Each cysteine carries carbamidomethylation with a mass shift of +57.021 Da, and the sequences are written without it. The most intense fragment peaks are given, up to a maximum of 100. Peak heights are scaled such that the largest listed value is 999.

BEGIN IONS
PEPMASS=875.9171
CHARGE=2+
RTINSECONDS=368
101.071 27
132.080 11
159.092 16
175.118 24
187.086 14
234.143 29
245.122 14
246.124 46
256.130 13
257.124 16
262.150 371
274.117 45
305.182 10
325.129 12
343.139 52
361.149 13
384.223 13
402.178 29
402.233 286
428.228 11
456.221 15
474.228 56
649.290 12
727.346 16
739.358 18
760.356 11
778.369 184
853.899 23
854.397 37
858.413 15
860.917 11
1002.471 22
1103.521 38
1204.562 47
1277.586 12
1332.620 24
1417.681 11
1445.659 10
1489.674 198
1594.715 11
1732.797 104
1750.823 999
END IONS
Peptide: SWQQTTFQNRPDSR
Estimated confidence: 0.90
PTMs: none; Chemical formula: C74H111N25O25; Matched intensity: 69%; Precursor neutral mass: 1749.820 Da; Stretches of unproven order: S1-W2, Q4-R10, P11-D12
Fragment ions: 1750.823 -> parent, 262.150 -> y2, 1489.674 -> b12, 474.228 -> y4, 1204.562 -> y10-17, 246.124 -> a2, 274.117 -> b2, 1103.521 -> y9-17, 402.178 -> b3, 101.071 -> immonium Q, 175.118 -> y1, 1332.620 -> y11-17, 1002.471 -> y8-17, 739.358 -> y12^2, 727.346 -> y6-17, 159.092 -> immonium W, 456.221 -> y4-18, 245.122 -> y2-17, 1277.586 -> b10

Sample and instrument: Cleavage enzyme: trypsin. Data were collected on Orbitrap Fusion Lumos.